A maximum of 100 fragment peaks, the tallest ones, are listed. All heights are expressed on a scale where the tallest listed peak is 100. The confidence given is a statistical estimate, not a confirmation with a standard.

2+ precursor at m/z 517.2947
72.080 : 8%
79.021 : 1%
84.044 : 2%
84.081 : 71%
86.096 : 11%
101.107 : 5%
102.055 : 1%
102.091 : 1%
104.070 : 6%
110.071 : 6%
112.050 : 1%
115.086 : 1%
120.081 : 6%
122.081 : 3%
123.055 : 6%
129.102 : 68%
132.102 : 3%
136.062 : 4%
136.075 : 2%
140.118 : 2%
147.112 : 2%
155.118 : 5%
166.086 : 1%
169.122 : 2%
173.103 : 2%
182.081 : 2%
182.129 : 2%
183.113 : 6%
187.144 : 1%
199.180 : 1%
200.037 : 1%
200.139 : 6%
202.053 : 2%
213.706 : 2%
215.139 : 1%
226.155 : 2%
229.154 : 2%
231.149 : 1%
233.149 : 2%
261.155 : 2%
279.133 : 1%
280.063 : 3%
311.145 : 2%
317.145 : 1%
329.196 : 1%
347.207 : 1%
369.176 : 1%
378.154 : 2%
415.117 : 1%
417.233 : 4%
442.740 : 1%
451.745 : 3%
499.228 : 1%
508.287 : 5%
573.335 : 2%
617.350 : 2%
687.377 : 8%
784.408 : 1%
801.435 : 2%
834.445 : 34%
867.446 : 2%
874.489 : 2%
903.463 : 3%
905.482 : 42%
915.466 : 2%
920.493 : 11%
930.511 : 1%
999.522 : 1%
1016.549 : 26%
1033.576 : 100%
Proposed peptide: KAFNRPSTL (confidence 99%)
Elemental formula: C46H76N14O13 | Precursor mass error: +3.1 ppm | Cleavages seen: 7 of 8 | Protein: Zinc finger protein 595 (ZNF595, Q8IYB9) | Position in protein: 627-635 | Measured neutral mass: 1032.575 Da | Order not shown by the fragments: P6-S7
Fragment ions:
  84.081 imm K-NH3
  86.096 imm L/I
  101.107 a1
  120.081 imm F
  132.102 y1
  182.129 b2-H2O
  183.113 b2-NH3
  200.139 b2
  215.139 y2-H2O
  233.149 y2
  329.196 b3-H2O
  347.207 b3
  417.233 y4
  442.740 b8-H2O 2+
  451.745 b8 2+
  508.287 precursor-H2O 2+
  573.335 y5
  617.350 b5
  687.377 y6
  784.408 b7-NH3
  801.435 b7
  834.445 y7
  905.482 y8
  1033.576 precursor

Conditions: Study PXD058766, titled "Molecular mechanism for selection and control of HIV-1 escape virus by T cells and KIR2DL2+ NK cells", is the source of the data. Species in the dataset: Homo sapiens and Human immunodeficiency virus 1. The study examines how HLA-C*12:02-restricted CD8+ T cells select an HIV-1 Pol escape mutant (PolV472A) and how KIR2DL2+ NK cells recognise cells infected with it. HLA class I immunopeptidomes were profiled from CD4.221-C*12:02 cells infected with wild-type NL4-3 or the PolV472A mutant virus, each sample split into odd and even HPLC fraction pools. The sample: strain: CD4.221-C*12:02; material: B lymphoblastoid cells; treatment: HIV-1 NL4-3 infection; genotype: virus wild type; time: 3 days post infection; extract: HLA class I peptides (W6/32 immunoprecipitation); fraction: odd fraction pool. No protease digestion was performed before the peptides were measured. Instrument of acquisition: Q Exactive HF.